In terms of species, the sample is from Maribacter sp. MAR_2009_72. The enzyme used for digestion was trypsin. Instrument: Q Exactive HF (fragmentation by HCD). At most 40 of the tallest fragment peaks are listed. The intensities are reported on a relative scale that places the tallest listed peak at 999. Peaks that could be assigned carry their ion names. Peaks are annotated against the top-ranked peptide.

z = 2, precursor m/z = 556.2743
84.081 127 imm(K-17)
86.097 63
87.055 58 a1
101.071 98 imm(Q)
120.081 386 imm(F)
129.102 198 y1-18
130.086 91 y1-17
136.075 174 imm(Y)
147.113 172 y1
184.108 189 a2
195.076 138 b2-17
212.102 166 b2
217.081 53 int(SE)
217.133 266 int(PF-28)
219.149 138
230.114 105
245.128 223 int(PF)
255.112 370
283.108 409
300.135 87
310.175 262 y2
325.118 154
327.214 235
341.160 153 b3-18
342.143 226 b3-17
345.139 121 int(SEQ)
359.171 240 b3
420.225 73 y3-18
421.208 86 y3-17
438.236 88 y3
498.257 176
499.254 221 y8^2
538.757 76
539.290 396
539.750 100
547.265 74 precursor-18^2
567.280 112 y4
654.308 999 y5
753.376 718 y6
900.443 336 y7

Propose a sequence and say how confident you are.
1. NPFVSEQYK [99%]

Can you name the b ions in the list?
b2 and b3.

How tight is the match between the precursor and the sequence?
-0.5 ppm, based on a calculated m/z of 556.2746.

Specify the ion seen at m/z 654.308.
Ion y5 is the peak at m/z 654.308: the last 5 residues (SEQYK), charge 1+.

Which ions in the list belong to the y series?
y1, y2, y3, y4, y5, y6, y7 and y8.